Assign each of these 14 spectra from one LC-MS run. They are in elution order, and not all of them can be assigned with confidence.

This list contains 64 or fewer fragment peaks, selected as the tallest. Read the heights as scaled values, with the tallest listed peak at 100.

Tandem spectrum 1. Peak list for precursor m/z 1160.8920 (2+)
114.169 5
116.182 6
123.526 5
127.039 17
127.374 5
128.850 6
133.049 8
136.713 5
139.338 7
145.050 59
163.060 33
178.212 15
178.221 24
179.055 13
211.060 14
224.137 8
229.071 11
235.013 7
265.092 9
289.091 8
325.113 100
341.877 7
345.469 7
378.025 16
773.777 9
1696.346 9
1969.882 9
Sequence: no reliable match

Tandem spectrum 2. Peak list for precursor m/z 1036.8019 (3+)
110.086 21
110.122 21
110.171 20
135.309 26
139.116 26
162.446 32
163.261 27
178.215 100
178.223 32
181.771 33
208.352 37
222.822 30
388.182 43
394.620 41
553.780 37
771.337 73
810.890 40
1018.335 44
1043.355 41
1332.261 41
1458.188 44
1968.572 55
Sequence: no confident match

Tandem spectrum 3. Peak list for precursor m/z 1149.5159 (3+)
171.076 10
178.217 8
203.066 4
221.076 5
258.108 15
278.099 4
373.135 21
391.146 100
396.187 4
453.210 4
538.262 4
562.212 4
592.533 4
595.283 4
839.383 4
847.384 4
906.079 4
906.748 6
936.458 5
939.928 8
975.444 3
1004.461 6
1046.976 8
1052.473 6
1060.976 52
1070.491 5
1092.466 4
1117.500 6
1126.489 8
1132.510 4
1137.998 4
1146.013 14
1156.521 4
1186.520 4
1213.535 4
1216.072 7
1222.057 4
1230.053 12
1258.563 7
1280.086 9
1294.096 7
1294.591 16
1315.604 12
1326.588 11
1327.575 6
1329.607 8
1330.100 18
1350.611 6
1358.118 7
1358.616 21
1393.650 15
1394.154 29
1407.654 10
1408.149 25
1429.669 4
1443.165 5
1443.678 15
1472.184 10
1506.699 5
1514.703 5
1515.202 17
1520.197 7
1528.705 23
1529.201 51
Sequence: none found

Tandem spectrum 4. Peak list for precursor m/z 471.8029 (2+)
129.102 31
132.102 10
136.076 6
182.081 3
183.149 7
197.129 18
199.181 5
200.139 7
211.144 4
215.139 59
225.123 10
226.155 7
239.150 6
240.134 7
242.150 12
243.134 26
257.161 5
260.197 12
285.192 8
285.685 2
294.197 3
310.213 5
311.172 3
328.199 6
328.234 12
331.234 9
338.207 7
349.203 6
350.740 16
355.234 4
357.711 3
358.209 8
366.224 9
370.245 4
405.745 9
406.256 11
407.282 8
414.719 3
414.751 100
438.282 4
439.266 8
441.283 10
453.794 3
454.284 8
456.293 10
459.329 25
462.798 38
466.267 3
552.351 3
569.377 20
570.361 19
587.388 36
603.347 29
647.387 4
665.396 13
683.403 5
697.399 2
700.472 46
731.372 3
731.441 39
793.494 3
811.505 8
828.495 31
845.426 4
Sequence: ELIQKAKL
Match confidence: 95%
Labelled peaks:
132.102  y1
260.197  y2
331.234  y3
459.329  y4
587.388  y5
294.197  y5++
700.472  y6
350.740  y6++
407.282  y7++
243.134  b2
683.403  b6
811.505  b7
406.256  b7++
570.361  y5-NH3
285.685  y5-NH3++
225.123  b2-H2O
338.207  b3-H2O
466.267  b4-H2O
665.396  b6-H2O
793.494  b7-H2O
215.139  a2
462.798  p-H2O++
200.139  int(KA)
242.150  int(IQ)
257.161  int(QK)
328.199  int(QKA)
328.234  int(KAK)
355.234  int(LIQ)
370.245  int(IQK)
441.283  int(IQKA)
456.293  int(QKAK)

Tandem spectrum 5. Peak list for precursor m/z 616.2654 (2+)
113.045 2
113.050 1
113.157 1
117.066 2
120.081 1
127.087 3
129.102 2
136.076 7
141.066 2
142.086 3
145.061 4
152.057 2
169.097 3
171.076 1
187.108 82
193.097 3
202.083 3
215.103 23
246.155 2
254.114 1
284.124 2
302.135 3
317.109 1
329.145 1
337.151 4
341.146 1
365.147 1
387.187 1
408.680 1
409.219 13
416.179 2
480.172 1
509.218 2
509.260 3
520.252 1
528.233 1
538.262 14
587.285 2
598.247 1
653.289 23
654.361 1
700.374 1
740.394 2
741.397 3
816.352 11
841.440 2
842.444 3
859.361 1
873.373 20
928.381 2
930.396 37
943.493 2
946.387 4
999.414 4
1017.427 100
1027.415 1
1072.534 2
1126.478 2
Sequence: not identified

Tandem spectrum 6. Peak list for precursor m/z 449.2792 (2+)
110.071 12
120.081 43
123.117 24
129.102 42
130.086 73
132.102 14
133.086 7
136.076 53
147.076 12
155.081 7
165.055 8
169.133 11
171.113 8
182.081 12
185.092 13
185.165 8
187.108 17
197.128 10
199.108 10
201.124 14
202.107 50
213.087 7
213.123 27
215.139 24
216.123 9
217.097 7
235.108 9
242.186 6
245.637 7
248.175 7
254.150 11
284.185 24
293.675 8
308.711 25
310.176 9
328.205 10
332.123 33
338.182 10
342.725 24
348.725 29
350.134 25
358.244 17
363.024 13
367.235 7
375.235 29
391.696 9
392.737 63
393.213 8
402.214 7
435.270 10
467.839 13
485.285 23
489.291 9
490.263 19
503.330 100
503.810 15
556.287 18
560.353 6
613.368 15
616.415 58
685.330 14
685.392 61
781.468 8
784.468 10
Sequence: (pyro)-QAVIKRSL
Match confidence: 90%
Labelled peaks:
132.102  y1
375.235  y3
503.330  y4
616.415  y5
308.711  y5++
358.244  y6++
201.124  y2-H2O
155.081  a2
254.150  a3

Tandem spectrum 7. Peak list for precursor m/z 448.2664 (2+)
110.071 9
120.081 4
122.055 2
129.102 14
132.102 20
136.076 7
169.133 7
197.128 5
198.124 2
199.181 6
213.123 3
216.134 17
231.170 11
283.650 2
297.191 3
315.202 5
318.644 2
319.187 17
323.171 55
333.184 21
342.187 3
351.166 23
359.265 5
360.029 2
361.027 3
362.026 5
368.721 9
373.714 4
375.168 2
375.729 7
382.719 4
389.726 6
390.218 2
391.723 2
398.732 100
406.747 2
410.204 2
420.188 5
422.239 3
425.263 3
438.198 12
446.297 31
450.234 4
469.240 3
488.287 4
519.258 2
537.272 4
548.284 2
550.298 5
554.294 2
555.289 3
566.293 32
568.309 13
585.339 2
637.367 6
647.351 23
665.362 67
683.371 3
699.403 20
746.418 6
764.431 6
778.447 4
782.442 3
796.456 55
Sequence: KGTYSKVL
Match confidence: 80%
Labelled peaks:
132.102  y1
231.170  y2
359.265  y3
446.297  y4
450.234  b4
537.272  b5
665.362  b6
333.184  b6++
764.431  b7
382.719  b7++
519.258  b5-H2O
647.351  b6-H2O
746.418  b7-H2O
373.714  b7-H2O++
422.239  a4
637.367  a6
297.191  int(SKV-H2O)
315.202  int(SKV)
136.076  Imm-Y

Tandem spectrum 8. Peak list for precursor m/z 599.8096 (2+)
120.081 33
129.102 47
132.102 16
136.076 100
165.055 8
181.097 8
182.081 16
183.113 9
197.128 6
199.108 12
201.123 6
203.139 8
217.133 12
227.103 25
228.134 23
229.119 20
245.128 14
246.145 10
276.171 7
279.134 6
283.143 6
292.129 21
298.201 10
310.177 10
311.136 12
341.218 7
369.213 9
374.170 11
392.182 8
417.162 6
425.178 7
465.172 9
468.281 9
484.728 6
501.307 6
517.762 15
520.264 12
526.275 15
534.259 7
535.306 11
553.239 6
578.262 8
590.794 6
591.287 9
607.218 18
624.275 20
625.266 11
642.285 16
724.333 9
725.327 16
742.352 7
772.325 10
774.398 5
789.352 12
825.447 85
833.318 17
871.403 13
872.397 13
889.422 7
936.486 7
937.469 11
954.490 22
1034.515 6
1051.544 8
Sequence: FPEPERDPVI
Match confidence: 95%
Labelled peaks:
132.102  y1
825.447  y7
954.490  y8
1051.544  y9
526.275  y9++
245.128  b2
374.170  b3
871.403  b7
484.728  b8++
534.259  b9++
936.486  y8-H2O
937.469  y8-NH3
1034.515  y9-NH3
517.762  y9-NH3++
217.133  a2
120.081  Imm-F

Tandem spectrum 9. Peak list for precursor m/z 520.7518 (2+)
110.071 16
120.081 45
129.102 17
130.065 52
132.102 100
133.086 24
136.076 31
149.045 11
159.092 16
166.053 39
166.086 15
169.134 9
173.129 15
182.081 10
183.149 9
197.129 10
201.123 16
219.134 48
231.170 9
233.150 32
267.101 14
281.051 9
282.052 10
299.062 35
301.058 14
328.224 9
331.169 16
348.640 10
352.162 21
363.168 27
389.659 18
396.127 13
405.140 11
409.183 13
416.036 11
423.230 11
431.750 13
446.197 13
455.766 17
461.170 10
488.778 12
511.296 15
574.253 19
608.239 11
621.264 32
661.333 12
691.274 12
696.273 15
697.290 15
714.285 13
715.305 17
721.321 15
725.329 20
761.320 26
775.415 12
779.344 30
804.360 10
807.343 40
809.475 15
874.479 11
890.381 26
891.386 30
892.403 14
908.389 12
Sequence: IPESM(ox)FTSL
Match confidence: 80%
Labelled peaks:
132.102  y1
219.134  y2
574.253  b5
721.321  b6
201.123  y2-H2O
804.360  b7-H2O
891.386  b8-H2O
183.149  a2
461.170  int(PESM(ox))
608.239  int(PESM(ox)F)
120.081  Imm-F

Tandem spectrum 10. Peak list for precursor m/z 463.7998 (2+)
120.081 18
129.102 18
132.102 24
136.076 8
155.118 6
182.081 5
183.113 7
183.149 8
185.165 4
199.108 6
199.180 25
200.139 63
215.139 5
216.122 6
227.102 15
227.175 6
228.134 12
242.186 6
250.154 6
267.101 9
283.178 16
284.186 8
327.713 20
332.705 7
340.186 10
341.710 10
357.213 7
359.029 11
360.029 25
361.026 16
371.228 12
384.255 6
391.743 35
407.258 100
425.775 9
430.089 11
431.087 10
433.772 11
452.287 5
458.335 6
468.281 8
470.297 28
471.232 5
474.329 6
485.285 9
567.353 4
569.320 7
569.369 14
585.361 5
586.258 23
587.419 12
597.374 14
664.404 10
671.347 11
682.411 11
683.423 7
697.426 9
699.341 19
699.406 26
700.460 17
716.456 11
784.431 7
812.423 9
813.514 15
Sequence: IPELTKLL
Match confidence: 55%
Other contenders: IPEIKTIL (prob. 35%)
Labelled peaks for the leading candidate:
132.102  y1
474.329  y4
587.419  y5
716.456  y6
813.514  y7
407.258  y7++
340.186  b3
682.411  b6
341.710  b6++
227.175  y2-H2O
664.404  b6-H2O
332.705  b6-H2O++
183.149  a2

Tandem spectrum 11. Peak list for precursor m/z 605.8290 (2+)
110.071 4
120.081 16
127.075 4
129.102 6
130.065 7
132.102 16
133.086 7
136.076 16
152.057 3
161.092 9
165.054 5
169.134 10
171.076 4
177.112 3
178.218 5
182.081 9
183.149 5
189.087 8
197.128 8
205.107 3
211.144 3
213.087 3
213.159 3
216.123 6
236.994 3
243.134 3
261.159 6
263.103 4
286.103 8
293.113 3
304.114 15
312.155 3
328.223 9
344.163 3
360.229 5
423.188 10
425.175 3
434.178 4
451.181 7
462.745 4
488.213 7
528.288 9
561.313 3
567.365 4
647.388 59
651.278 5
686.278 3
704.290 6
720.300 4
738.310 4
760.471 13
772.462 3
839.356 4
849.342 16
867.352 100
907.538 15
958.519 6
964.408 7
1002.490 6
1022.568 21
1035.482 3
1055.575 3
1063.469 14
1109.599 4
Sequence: TSDFIPRLVY
Match confidence: 98%
Labelled peaks:
182.081  y1
647.388  y5
760.471  y6
907.538  y7
1022.568  y8
1109.599  y9
189.087  b2
304.114  b3
451.181  b4
171.076  b2-H2O
286.103  b3-H2O
161.092  a2
423.188  a4
120.081  Imm-F
136.076  Imm-Y

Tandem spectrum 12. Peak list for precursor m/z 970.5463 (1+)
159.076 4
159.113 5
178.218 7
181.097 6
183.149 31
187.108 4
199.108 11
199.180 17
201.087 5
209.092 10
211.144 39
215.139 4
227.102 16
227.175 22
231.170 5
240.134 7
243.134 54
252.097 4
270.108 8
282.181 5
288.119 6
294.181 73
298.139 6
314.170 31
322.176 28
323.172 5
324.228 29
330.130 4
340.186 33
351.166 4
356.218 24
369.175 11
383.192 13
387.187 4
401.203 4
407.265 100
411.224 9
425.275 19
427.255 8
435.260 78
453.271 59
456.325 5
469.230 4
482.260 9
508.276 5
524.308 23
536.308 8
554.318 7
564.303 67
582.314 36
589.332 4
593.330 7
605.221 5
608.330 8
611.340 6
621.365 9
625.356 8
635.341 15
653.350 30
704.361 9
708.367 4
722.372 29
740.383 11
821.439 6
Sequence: EPILEASVL
Match confidence: 95%
Labelled peaks:
231.170  y2
227.102  b2
340.186  b3
453.271  b4
582.314  b5
653.350  b6
740.383  b7
435.260  b4-H2O
564.303  b5-H2O
635.341  b6-H2O
722.372  b7-H2O
821.439  b8-H2O
199.108  a2
425.275  a4
554.318  a5
625.356  a6
270.108  int(EAS-H2O)
288.119  int(EAS)
314.170  int(LEA)
324.228  int(PIL)
356.218  int(ILE)
387.187  int(EASV)
401.203  int(LEAS)
427.255  int(ILEA)
524.308  int(PILEA)
611.340  int(PILEAS)

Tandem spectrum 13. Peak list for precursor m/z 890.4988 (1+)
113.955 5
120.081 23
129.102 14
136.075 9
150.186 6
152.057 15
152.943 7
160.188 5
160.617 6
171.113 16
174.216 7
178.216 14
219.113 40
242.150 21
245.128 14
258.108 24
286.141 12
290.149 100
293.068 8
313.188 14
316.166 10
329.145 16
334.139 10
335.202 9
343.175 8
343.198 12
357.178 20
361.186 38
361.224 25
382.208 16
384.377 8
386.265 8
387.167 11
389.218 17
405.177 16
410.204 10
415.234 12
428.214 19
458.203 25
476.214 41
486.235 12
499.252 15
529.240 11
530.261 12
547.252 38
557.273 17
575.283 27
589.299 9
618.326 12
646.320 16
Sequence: FAAVADAIL
Match confidence: 85%
Labelled peaks:
219.113  b2
290.149  b3
389.218  b4
575.283  b6
646.320  b7
557.273  b6-H2O
361.224  a4
618.326  a7
242.150  int(AAV)
258.108  int(ADA)
286.141  int(VAD)
313.188  int(AAVA)
357.178  int(AVAD)
120.081  Imm-F

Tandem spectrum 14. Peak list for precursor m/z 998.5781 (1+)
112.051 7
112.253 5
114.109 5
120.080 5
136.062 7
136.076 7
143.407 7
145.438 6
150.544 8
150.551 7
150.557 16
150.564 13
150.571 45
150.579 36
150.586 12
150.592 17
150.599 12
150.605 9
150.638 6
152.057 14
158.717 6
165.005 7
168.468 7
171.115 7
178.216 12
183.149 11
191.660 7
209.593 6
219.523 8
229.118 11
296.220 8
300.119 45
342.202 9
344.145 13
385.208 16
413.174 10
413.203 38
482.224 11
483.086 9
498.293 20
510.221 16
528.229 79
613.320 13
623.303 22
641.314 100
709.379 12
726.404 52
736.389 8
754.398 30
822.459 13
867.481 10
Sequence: DSPDLLLLL
Match confidence: 75%
Other contenders: DSPLDLLLL (prob. 15%)
Labelled peaks for the leading candidate:
300.119  b3
528.229  b5
641.314  b6
754.398  b7
867.481  b8
510.221  b5-H2O
623.303  b6-H2O
736.389  b7-H2O
613.320  a6
726.404  a7
342.202  int(DLL)
413.203  int(SPDL)

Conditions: The sample was obtained from Homo sapiens. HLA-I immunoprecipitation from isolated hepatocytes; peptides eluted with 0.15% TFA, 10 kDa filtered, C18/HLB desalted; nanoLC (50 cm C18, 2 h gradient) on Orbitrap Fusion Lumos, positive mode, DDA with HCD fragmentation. Sample conditions: extract: HLA-I bound peptides (immunoprecipitation). Digestion: none; peptides measured without protease treatment. Instrument: Orbitrap Fusion Lumos, HCD.